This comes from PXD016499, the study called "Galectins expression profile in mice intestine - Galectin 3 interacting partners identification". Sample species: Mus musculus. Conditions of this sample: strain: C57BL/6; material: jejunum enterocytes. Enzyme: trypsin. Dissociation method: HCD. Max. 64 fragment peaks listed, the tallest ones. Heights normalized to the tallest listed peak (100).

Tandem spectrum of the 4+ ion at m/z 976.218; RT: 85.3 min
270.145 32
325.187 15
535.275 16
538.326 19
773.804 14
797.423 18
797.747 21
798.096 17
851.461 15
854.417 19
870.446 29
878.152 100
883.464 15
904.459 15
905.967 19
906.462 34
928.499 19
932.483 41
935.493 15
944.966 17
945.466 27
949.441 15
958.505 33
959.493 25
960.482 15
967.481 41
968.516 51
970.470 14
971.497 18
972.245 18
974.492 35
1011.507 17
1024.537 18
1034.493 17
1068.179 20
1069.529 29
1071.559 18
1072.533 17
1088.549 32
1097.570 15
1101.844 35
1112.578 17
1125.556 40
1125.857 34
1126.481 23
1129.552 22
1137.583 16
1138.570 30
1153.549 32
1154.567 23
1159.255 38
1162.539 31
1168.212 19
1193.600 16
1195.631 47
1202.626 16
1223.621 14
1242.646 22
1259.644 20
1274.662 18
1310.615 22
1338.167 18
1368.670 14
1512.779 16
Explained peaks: 1129.552 is y8, 1242.646 is y9 +L, 1310.615 is y22++, 1088.549 is b12, 270.145 is b3-H2O
Sequences that fit:
1. ISSIQATTAAGSGHPTSC(+57.02)C(+57.02)SAAEIMAVLFFHTMRYK (prob. 0.60)
2. something else (prob. 0.40)